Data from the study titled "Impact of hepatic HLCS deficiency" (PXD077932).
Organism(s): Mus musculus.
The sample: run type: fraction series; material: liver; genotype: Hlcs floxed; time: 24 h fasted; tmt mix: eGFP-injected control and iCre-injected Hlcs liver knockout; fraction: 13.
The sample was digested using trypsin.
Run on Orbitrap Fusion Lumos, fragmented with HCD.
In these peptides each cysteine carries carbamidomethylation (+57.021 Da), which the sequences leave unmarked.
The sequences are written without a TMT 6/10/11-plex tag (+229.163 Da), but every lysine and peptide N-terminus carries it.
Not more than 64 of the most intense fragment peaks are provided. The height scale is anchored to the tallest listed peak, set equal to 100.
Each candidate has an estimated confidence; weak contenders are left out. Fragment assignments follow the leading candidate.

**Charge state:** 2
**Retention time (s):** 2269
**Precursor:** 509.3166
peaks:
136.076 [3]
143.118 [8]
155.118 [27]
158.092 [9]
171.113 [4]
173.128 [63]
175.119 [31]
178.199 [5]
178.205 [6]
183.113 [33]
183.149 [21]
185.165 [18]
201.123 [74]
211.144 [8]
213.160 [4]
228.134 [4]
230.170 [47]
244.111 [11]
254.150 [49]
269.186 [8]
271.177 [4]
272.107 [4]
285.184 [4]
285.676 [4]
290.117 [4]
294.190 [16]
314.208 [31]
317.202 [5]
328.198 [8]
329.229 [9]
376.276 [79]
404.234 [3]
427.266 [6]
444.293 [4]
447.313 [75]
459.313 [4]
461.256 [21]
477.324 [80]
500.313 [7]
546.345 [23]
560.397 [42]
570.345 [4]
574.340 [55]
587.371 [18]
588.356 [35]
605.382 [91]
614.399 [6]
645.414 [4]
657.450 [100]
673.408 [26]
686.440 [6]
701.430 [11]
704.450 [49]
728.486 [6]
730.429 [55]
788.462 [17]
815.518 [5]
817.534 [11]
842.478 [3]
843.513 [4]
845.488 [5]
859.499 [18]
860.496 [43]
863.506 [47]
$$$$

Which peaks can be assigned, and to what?
175.119: y1 +R
444.293: y4 +VGI
614.399: y6 +GI
701.430: y7 +S
317.202: b1 +S
404.234: b2 +S
461.256: b3 +G
574.340: b4 +I
673.408: b5 +V
730.429: b6 +G
843.513: b7 +I
158.092: y1-NH3
271.177: y2-NH3
328.198: y3-NH3
427.266: y4-NH3
546.345: a4
645.414: a5
815.518: a7
500.313: p-H2O++
230.170: cleaved tag

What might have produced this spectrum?
#1 SSGIVGIR | 0.99